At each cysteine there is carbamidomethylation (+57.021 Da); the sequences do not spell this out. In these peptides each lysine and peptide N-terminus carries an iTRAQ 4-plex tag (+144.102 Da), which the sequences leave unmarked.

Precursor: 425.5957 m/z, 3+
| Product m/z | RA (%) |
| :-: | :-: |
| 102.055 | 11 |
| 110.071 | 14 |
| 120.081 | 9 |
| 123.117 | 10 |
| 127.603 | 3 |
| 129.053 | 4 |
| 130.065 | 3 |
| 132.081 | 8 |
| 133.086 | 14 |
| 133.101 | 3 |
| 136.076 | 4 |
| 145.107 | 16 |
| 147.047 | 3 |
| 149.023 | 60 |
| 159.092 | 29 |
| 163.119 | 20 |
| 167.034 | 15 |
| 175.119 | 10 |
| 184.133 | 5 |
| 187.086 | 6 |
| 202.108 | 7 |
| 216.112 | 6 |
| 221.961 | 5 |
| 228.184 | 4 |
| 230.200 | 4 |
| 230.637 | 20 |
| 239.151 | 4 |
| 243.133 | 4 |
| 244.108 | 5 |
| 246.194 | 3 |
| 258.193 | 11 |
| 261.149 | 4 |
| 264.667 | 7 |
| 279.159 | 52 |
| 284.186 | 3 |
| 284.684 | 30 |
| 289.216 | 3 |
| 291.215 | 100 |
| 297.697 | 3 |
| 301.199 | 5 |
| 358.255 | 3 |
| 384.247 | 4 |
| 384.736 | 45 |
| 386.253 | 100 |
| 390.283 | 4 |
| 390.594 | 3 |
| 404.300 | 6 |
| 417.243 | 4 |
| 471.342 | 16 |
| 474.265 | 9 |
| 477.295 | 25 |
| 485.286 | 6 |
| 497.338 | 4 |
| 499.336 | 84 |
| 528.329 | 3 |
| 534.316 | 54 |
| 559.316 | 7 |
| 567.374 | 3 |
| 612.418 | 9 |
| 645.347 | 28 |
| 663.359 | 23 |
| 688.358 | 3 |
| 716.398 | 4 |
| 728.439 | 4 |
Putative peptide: IQILEGWK [99%]
PTMs: only the fixed ones
Chemical formula: C55[13C]6H99N13[15N]2O14
Intensity explained: 55%
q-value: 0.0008
Protein match: NAD(P)H dehydrogenase [quinone] 1 (NQO1, P15559)
Order not fixed by the main ion series: none
Interpreted peaks:
mz,ion
291.215,y1
386.253,b2
499.336,b3
534.316,y3
159.092,imm. W
645.347,y4-H2O
477.295,y2
663.359,y4
230.637,y2-NH3 2+
471.342,a3
102.055,imm. E
258.193,b1
612.418,b4
216.112,int. GW-CO
244.108,int. GW
243.133,int. LE
230.200,a1
239.151,y2 2+
358.255,a2

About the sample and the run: Derived from Homo sapiens. The sample: strain: HCT116; material: cells; health: colorectal cancer; itraq mix: metastatic clone (116, 117) vs non-metastatic parent clone (114, 115). The proteins underwent trypsin digestion. Run on LTQ Orbitrap Velos.